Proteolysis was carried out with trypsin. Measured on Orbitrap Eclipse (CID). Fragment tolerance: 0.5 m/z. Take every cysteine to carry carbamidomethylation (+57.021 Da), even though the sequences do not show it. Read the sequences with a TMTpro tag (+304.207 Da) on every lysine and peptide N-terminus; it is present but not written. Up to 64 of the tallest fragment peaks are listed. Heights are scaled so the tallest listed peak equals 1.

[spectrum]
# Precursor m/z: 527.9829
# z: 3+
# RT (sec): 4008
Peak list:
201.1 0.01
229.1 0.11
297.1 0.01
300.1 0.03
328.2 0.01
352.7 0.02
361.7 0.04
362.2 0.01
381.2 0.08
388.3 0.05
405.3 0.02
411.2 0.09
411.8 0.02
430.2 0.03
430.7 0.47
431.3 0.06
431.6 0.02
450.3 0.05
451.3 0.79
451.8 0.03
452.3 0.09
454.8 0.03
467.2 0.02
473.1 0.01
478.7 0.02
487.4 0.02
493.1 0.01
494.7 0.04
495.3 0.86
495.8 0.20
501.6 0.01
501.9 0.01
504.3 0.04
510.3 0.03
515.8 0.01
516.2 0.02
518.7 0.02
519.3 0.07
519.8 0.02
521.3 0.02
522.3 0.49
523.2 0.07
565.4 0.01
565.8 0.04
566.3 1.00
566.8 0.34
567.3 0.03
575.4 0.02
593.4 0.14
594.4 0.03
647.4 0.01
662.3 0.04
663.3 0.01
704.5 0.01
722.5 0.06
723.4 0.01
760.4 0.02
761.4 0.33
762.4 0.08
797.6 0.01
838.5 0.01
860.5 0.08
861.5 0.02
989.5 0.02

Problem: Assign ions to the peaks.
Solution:
451.3,y1
522.3,y2
593.4,y3
722.5,y4
361.7,y4^2
411.2,y5^2
662.3,b3
761.4,b4
381.2,b4^2
860.5,b5
430.7,b5^2
989.5,b6
495.3,b6^2
566.3,b8^2
504.3,y2-H2O
352.7,y4-H2O^2
451.8,y6-H2O^2
521.3,a2
523.2,y2 iso1
594.4,y3 iso1
663.3,b3 iso1
723.4,y4 iso1
762.4,b4 iso1
861.5,b5 iso1

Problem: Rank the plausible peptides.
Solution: DELVVEAAK [99%]

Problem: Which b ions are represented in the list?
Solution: b3, b4, b5, b6 and b8.

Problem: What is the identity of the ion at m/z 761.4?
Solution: m/z 761.4 is assigned as b4, that is, the first 4 residues (DELV), charge 1+.

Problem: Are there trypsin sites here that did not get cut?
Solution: It has none.

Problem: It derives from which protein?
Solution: Bifunctional purine biosynthesis protein PurH (purH, A0A291QEP5), residues 496 to 504.